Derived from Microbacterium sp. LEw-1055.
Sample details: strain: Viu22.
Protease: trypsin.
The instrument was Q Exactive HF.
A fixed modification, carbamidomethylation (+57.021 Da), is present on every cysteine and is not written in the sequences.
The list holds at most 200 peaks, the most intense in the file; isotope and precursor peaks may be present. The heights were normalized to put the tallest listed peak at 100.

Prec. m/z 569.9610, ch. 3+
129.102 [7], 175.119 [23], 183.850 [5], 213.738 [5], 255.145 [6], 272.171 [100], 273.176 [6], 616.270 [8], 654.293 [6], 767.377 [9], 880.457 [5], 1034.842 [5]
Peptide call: AGTASHEILVIDNDPR (strong, 90%)
Mods: none
Molecular formula: C72H118N22O26
Precursor mass error: +1.4 ppm
Share of listed intensity explained: 89%
Bonds covered: 6 of 15
Precursor neutral mass: 1706.861 Da
Order not fixed by the main ion series: A1-E7, V10-I11, D12-D14
Ions assigned:
175.119  y1
272.171  y2
616.270  y5
654.293  b7
767.377  b8
880.457  b9
255.145  y2-NH3
273.176  y2 M+1